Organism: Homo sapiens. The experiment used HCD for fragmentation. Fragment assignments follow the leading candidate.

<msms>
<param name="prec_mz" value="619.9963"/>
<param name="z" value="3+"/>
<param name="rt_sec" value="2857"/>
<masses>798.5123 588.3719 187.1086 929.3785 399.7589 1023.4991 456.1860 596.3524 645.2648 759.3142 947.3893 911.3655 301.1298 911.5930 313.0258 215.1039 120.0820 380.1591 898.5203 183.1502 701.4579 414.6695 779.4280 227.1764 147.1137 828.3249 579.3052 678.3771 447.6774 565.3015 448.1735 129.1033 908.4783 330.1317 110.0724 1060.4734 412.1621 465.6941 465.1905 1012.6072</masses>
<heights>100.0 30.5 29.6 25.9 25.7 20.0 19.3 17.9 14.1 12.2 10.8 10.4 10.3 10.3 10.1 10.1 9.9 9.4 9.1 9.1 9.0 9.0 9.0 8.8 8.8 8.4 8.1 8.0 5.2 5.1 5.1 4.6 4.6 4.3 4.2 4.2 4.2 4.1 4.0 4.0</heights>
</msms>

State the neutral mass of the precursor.
1856.967 Da, obtained as 3 × (m/z − 1.00728).

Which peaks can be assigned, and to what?
y1 147.1137
y6 588.3719
y7 701.4579
y8 798.5123
y8^2 399.7589
y9 911.5930
y15^2 779.4280
b2 301.1298
b5 645.2648
b6 759.3142
b6^2 380.1591
b8 947.3893
b9 1060.4734
y1-H2O 129.1033
b3-H2O 412.1621
b7-H2O 828.3249
b7-H2O^2 414.6695
b8-H2O 929.3785
b8-H2O^2 465.1905
immonium H 110.0724
b8-H2O^2+i 465.6941

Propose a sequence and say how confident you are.
  HYESQNSTLPIGLGLTK (prob. 0.99)

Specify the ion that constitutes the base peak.
The peak at m/z 798.5123 is the ion y8, which here means the last 8 residues (PIGLGLTK), charge 1+.

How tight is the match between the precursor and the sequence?
The calculated value is m/z 619.9950, and the resulting error is +2.1 ppm.